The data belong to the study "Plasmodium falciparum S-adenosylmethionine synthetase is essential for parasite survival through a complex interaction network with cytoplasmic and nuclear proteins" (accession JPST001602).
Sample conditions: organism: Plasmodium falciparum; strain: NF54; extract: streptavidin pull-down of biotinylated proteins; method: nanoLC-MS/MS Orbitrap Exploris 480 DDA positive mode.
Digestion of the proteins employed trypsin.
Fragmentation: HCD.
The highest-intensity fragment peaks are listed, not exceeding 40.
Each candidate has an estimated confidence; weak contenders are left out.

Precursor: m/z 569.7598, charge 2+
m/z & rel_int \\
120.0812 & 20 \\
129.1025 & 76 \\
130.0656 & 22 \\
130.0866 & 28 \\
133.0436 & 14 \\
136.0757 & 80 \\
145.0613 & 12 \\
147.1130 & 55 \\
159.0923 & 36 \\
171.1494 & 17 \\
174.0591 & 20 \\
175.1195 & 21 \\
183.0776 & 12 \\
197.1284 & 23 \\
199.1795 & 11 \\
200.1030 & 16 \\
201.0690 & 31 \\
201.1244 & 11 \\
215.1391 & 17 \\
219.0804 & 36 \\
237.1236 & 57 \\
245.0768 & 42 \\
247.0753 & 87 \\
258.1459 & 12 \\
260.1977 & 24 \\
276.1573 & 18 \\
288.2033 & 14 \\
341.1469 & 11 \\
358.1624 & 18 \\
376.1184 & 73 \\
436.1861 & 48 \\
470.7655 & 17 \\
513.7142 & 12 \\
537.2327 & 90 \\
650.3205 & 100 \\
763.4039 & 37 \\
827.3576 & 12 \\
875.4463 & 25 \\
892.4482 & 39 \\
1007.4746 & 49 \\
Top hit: MDEIITC[+57.0215]EK
ID confidence: 0.99
Runners-up: n/a
Chemical formula: C46H79N11O18S2
Monoisotopic mass: 1137.5046 Da
Precursor mass error: +0.4 ppm
Share of listed intensity explained: 64%
Cleavages seen: 8 of 8
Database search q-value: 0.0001
Stretches of unproven order: none
Labelled peaks:
- y1-H2O, 129.1025
- y1-NH3, 130.0866
- immonium C(cam), 133.0436
- y1, 147.1130
- internal IT-H2O, 197.1284
- internal IT, 215.1391
- a2, 219.0804
- internal DE, 245.0768
- b2, 247.0753
- y2-H2O, 258.1459
- y2, 276.1573
- internal DEI, 358.1624
- b3, 376.1184
- y3, 436.1861
- y4, 537.2327
- y5, 650.3205
- y6, 763.4039
- y7, 892.4482
- y8, 1007.4746